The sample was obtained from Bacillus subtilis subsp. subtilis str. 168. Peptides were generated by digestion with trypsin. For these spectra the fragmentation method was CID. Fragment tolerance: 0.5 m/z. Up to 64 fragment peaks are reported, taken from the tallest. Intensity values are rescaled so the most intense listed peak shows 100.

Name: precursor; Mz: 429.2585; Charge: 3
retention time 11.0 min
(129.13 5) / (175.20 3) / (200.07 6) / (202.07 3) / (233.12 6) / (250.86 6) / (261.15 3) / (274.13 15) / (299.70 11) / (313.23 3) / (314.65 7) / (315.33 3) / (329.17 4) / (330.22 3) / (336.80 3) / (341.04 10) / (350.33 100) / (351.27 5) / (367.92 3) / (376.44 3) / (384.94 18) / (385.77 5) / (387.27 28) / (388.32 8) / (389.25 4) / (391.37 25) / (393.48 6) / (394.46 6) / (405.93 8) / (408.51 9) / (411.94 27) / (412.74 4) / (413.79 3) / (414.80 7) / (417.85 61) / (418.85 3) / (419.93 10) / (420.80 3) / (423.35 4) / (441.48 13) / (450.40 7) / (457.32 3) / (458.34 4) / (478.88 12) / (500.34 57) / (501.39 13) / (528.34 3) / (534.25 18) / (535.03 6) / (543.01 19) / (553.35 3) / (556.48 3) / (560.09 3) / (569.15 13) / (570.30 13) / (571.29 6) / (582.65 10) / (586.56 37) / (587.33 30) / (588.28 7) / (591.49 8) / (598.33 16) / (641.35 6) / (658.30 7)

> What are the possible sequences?
1) NSQKEAKLIVR (99%)

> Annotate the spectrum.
{"175.20": "y1", "202.07": "b2", "274.13": "y2", "350.33": "y6++", "384.94": "b7-H2O++", "387.27": "y3", "388.32": "y3 M+1", "391.37": "y10+++", "405.93": "y7-H2O++", "414.80": "y7++", "441.48": "b8-H2O++", "458.34": "b4", "478.88": "y8++", "500.34": "y4", "501.39": "y4 M+1", "543.01": "y9++", "586.56": "y10++", "658.30": "b6"}

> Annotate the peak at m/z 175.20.
That peak, m/z 175.20, is y1: the last residue (R), charge 1+.

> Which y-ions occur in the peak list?
y1, y2, y3, y4, y6, y7, y8, y9 and y10.